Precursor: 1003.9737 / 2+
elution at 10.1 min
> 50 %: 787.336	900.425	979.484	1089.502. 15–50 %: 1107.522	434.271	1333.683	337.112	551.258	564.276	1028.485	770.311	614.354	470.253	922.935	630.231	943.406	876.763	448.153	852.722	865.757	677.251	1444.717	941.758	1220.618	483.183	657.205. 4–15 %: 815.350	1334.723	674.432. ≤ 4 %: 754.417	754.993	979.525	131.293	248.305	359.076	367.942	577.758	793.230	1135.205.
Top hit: (ac)-MENEQIIQNNDTTTSVK (strong, 90%)
Modifications: acetylation on the N-terminus | Chemical formula: C81H135N23O34S | Precursor mass error: +3.3 ppm | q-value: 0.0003 | Species: Plasmodium berghei | Residues the ladder does not order: M1-Q5, N9-T13, T14-K17
Labelled peaks:
434.271 → y4
979.484 → y9
1107.522 → y10
1220.618 → y11
1333.683 → y12
787.336 → b6
900.425 → b7
1028.485 → b8
1089.502 → y10-H2O
1444.717 → y13-NH3
770.311 → b6-NH3

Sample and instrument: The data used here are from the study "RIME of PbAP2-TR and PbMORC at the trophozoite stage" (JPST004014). The sample derives from Plasmodium berghei. Rapid immunoprecipitation mass spectrometry of endogenous proteins (RIME): formaldehyde-crosslinked chromatin from trophozoite-stage parasites immunoprecipitated with anti-GFP antibody, followed by LC-MS/MS. The sample: material: parasites from infected mouse whole blood; time: 12 h post infection (trophozoite stage); extract: anti-GFP chromatin immunoprecipitation (RIME). The peptides result from digestion with trypsin.